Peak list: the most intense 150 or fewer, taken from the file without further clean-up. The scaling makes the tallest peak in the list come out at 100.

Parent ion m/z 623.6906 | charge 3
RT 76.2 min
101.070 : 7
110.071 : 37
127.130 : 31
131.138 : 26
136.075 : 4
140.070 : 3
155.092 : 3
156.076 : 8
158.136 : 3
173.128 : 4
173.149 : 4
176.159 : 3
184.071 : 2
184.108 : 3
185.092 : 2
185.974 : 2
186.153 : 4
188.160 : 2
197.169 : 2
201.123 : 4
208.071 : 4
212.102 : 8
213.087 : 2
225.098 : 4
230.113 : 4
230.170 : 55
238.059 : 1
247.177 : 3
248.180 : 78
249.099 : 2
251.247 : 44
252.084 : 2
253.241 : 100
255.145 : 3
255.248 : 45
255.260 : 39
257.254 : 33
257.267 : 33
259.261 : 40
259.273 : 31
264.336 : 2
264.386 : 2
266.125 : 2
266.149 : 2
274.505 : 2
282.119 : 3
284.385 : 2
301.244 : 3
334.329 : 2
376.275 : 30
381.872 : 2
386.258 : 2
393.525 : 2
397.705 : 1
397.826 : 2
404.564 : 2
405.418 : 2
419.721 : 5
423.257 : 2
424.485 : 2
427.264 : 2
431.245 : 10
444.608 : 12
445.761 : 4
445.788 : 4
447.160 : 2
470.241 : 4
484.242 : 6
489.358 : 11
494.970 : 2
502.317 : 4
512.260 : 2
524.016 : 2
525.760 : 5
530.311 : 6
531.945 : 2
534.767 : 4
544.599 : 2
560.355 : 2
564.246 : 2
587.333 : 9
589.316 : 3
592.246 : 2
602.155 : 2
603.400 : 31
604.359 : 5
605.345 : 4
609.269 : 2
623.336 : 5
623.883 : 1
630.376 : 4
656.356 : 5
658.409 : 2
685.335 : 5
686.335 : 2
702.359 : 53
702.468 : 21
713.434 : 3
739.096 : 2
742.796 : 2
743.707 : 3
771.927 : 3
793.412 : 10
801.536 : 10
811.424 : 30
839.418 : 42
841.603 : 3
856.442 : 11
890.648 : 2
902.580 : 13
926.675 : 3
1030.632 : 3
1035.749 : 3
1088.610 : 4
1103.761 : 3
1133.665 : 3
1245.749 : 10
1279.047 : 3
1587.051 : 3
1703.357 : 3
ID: [+229.1629]-NSVGN[+0.9840]HQTVVNLK[+229.1629] [99%]
Theoretical neutral mass: 1868.0522 Da
Mass error: -1.2 ppm
Share of listed intensity explained: 39%
Cleavages seen: 11 of 12
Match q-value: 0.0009
Marked peaks: 376.275 y1 +K[+229.1629]; 489.358 y2 +L; 603.400 y3 +N; 702.468 y4 +V; 801.536 y5 +V; 902.580 y6 +T; 1030.632 y7 +Q; 431.245 b2 +[+229.1629]-NS; 530.311 b3 +V; 587.333 b4 +G; 702.359 b5 +N[+0.9840]; 839.418 b6 +H; 484.242 b7^2+ +Q; 534.767 b8^2+ +T; 685.335 b5-17; 525.760 b8-18^2+; 502.317 a3; 811.424 a6; 101.070 Imm-Q; 110.071 Imm-H; 230.170 intact tag; 127.130 reporter ion; 131.138 reporter ion; 686.335 b5-17 iso1

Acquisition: The sample under study is from Mytilus galloprovincialis. Sample details: material: oocytes; multiplexed conditions: seawater control, DMSO 1.5 M, ethylene glycol 1.5 M, each cryoprotectant with flash freezing or monitored slow freezing; fraction: 5. The enzyme used for digestion was trypsin. Instrument of acquisition: LTQ Orbitrap Elite.